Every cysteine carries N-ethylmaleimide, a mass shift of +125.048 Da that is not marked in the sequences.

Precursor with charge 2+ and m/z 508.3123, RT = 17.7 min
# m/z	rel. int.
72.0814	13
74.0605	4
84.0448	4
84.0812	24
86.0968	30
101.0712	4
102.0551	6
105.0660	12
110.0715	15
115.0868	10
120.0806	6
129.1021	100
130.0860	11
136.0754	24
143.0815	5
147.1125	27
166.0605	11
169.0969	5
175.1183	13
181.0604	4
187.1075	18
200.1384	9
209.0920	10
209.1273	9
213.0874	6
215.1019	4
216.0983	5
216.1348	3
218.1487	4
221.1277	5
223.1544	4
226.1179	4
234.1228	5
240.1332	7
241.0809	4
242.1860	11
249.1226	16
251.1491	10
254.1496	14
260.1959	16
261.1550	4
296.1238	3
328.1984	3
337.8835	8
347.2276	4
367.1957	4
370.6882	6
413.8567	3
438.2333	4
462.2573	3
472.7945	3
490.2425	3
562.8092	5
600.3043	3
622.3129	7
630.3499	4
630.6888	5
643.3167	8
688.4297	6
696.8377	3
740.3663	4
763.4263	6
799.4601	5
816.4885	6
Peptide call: AKQILDTVK
Probability correct: 0.99
Formula: C45H82N12O14 | Error: +2.7 ppm | Share of listed intensity explained: 42% | Backbone bonds with an ion: 6 of 8 | Source protein: Mitofusin-1 (Mfn1, Q8R4Z9)
Marked peaks:
imm V	72.0814
imm T	74.0605
imm Q-NH3	84.0448
imm K-NH3	84.0812
imm L/I	86.0968
imm Q	101.0712
y1-H2O	129.1021
y1-NH3	130.0860
y1	147.1125
b2	200.1384
b3	328.1984
y3	347.2276
y4	462.2573
y8 2+	472.7945
y6	688.4297
y7-NH3	799.4601
y7	816.4885

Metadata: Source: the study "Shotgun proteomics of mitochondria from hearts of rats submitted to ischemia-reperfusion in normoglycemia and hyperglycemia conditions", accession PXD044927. The sample under study is from Rattus norvegicus. The sample: material: cardiac mitochondria; treatment: ex vivo ischemia-reperfusion; medium: hyperglycemic Krebs-Henseleit buffer. Protein cleavage by trypsin. The spectra were recorded on Q Exactive HF.